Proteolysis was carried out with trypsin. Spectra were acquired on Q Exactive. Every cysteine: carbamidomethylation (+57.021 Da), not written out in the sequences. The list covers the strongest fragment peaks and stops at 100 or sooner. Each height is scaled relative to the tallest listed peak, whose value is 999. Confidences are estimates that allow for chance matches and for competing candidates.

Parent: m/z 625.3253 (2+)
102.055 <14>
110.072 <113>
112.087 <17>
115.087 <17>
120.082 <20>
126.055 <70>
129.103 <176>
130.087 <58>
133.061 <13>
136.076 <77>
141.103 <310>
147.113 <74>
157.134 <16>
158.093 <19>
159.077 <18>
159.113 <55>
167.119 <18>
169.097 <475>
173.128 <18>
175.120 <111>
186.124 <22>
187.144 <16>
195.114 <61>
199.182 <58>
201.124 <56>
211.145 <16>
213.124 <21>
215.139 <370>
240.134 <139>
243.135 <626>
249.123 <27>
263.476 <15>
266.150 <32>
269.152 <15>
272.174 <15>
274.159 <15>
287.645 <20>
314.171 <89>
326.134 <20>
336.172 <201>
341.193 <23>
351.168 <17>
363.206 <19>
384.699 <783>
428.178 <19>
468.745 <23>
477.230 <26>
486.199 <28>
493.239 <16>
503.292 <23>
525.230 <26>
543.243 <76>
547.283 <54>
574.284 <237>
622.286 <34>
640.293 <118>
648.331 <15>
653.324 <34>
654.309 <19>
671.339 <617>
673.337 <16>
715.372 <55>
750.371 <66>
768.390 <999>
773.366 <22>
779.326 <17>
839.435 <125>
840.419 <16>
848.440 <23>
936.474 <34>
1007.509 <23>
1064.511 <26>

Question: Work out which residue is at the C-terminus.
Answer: Lysine, i.e. K.

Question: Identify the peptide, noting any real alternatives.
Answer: LEAPAPPPSNEK
Certainty: confident, 99%

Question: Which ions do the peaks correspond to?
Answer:
  102.06 imm(E)
  129.10 y1-H2O
  130.09 y1-NH3
  141.10 int(AP-CO)
  147.11 y1
  167.12 int(PP-CO)
  169.10 int(AP)
  195.11 int(PP)
  215.14 a2
  240.13 int(APA)
  243.14 b2
  266.15 int(PAP)
  314.17 b3
  336.17 y6²⁺
  363.21 int(PAPP)
  384.70 y7²⁺
  428.18 int(PSNE)
  468.75 y9²⁺
  477.23 y4
  493.24 int(PPPSN)
  525.23 int(PPSNE)
  574.28 y5
  622.29 int(PPPSNE)
  653.32 y6-H2O
  654.31 y6-NH3
  671.34 y6
  750.37 y7-H2O
  768.39 y7
  839.44 y8
  936.47 y9
  1007.51 y10

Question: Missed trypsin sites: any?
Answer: No, none.